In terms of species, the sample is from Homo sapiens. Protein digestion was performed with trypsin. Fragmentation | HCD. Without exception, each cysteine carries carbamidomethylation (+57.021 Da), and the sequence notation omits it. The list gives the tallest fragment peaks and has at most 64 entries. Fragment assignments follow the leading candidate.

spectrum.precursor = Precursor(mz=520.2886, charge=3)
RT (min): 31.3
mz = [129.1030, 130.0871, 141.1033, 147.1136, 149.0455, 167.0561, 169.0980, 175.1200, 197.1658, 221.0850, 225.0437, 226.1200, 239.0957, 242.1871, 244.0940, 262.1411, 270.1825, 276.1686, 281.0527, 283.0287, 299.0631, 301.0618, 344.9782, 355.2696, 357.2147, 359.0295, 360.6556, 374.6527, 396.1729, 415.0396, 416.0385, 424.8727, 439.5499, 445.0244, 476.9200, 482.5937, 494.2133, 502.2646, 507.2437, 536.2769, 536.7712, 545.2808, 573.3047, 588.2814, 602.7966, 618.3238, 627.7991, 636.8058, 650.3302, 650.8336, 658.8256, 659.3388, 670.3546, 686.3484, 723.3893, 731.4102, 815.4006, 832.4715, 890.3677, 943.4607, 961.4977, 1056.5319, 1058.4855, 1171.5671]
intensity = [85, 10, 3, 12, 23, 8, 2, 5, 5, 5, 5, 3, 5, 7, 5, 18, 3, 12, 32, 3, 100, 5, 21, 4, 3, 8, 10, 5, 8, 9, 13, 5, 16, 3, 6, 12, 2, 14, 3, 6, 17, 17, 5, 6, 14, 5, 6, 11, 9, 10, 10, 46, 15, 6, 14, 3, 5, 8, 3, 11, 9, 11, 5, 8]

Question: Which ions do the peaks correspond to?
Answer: y1 +K (147.11); y2 +N[Deamidated] (262.14); y5 +RAE (618.32); y6 +L (731.41); y8 +ET (961.50); y9++ +Q (545.28); y10++ +D (602.80); y11++ +L (659.34); y12++ +K (723.39); y12+++ (482.59); b2 +IK (242.19); b3 +L (355.27); y1-H2O (129.10); y1-NH3 (130.09); y9-H2O++ (536.28); y9-NH3++ (536.77); y11-H2O++ (650.33); internal-KLD (357.21); y11-H2O++ isotope (650.83)

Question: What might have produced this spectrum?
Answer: IKLDQETLRAEN[Deamidated]K
Reliability: very high, 99%